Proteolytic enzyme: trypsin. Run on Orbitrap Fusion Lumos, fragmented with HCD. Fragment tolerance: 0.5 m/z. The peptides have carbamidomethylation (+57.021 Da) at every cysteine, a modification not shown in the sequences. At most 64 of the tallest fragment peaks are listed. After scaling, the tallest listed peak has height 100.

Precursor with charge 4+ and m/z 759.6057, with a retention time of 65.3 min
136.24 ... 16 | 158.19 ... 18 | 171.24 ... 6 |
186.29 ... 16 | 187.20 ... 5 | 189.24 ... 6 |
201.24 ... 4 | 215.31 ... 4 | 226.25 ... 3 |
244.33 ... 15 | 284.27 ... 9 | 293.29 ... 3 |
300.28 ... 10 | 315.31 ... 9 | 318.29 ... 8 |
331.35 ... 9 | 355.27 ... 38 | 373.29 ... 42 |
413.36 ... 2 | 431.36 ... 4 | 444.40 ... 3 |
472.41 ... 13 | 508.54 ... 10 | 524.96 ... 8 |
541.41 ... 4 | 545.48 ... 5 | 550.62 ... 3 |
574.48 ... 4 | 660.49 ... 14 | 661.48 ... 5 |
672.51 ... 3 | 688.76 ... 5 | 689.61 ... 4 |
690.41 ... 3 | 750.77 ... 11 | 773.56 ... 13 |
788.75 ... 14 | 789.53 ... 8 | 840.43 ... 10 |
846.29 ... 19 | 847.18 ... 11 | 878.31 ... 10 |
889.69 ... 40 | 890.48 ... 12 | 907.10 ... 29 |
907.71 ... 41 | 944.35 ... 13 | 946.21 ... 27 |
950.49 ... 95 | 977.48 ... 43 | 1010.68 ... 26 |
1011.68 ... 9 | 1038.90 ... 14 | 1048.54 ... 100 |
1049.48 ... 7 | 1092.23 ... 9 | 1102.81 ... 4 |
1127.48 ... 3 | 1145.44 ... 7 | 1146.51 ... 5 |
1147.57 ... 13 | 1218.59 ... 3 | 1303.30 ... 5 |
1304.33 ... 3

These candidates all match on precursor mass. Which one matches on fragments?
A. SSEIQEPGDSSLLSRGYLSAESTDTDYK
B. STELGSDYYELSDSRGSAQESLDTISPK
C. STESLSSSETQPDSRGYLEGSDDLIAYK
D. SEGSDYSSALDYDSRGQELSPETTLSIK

Answer: B, STELGSDYYELSDSRGSAQESLDTISPK. The number of matched b and y ions is 3 for A, 19 for B, 4 for C and 3 for D.

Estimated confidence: 0.99
Peak annotations: y(2) at 244.33 | y(3) at 331.35 | y(4) at 444.40 | y(5) at 545.48 | y(6) at 660.49 | y(7) at 773.56 | y(15)(2+) at 788.75 | y(16)(2+) at 846.29 | y(17)(2+) at 889.69 | y(18)(2+) at 946.21 | y(19)(2+) at 1010.68 | y(20)(2+) at 1092.23 | y(24)(2+) at 1303.30 | y(25)(3+) at 907.10 | b(2) at 189.24 | b(3) at 318.29 | b(4) at 431.36 | b(10) at 1145.44 | y(2)-H2O at 226.25 | b(2)-H2O at 171.24 | b(3)-H2O at 300.28 | b(4)-H2O at 413.36 | b(7)-H2O at 672.51 | b(10)-H2O at 1127.48 | Y immonium at 136.24 | y(6)+i at 661.48 | b(10)+i at 1146.51